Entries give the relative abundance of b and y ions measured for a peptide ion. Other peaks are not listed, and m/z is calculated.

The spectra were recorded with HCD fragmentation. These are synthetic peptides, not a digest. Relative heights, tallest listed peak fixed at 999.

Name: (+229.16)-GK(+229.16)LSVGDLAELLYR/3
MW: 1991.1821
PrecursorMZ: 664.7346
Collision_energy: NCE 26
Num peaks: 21
175.119 220 y1
322.728 40 b2^2
338.182 20 y2
379.270 80 b3^2
422.786 160 b4^2
472.321 200 b5^2
500.831 60 b6^2
558.345 999 b7^2
564.350 220 y4
614.887 150 b8^2
650.405 300 b9^2
693.393 40 y5
714.927 599 b10^2
764.430 70 y6
771.469 250 b11^2
828.011 310 b12^2
877.514 340 y7
909.542 150 b13^2
1049.563 90 y9
1148.631 30 y10
1235.663 30 y11

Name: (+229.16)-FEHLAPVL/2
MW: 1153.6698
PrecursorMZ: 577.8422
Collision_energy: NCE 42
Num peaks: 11
132.102 10 y1
231.170 130 y2
328.223 170 y3
377.239 180 b1
378.716 150 b4^2
399.260 10 y4
414.234 90 b5^2
506.281 909 b2
643.340 999 b3
756.424 190 b4
827.461 70 b5

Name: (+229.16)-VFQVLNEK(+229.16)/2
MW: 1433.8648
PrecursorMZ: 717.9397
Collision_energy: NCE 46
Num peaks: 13
329.239 999 b1
376.276 350 y1
476.307 649 b2
505.318 160 y2
604.366 899 b3
619.361 190 y3
703.434 230 b4
732.445 140 y4
816.518 60 b5
831.514 50 y5
930.561 30 b6
959.572 20 y6
1106.641 20 y7

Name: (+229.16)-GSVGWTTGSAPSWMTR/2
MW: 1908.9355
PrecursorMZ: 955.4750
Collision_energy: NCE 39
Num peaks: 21
175.119 999 y1
276.167 110 y2
287.192 400 b1
374.224 969 b2
407.207 110 y3
473.292 230 b3
530.314 589 b4
593.286 110 y4
680.318 170 y5
716.393 430 b5
777.371 450 y6
817.441 310 b6
848.408 180 y7
918.488 150 b7
935.440 70 y8
975.510 150 b8
992.462 230 y9
1093.510 230 y10
1133.579 200 b10
1194.557 250 y11
1437.658 210 y13

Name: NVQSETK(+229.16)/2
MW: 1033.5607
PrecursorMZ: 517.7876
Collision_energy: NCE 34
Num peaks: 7
214.119 400 b2
342.177 110 b3
376.276 450 y1
477.323 709 y2
606.366 320 y3
693.398 999 y4
821.457 579 y5

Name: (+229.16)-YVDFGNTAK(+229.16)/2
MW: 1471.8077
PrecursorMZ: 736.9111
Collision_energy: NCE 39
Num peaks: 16
376.276 450 y1
393.234 769 b1
447.313 250 y2
492.302 290 b2
548.361 190 y3
607.329 999 b3
662.403 90 y4
719.425 280 y5
754.397 150 b4
811.419 110 b5
866.493 519 y6
925.462 180 b6
981.520 250 y7
1026.509 100 b7
1080.589 230 y8
1097.547 60 b8